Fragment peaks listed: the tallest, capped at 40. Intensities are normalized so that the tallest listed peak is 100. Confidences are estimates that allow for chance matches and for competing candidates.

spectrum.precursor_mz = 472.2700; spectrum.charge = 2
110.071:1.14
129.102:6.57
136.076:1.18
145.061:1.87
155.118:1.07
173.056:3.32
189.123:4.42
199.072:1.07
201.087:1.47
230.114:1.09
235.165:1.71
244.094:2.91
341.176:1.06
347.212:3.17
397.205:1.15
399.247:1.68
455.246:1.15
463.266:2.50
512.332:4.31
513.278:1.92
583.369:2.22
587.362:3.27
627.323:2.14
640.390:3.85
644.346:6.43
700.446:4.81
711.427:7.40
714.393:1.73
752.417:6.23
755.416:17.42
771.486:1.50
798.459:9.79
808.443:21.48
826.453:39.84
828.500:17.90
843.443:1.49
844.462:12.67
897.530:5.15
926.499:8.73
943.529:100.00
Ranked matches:
1. DGALRNKAV: 0.99
PTMs: none
Matched intensity: 76%
Cleavages seen: 8 of 8
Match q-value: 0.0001
Assigned peaks: 189.123 (y2), 587.362 (y5), 700.446 (y6), 771.486 (y7), 828.500 (y8), 173.056 (b2), 244.094 (b3), 513.278 (b5), 627.323 (b6), 755.416 (b7), 826.453 (b8), 808.443 (b8-H2O), 145.061 (a2), 798.459 (a8), 463.266 (parent-H2O(2+)), 943.529 (parent), 399.247 (int. RNK), 512.332 (int. LRNK)

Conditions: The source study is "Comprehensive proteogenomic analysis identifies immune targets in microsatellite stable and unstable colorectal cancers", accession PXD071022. Taxon: Homo sapiens. Conditions of this sample: material: primary tumor tissue (colon); clinical group: colorectal adenocarcinoma; extract: HLA class I peptides (W6/32 immunoprecipitation). There was no protease digestion in this experiment. Source instrument: Orbitrap Ascend.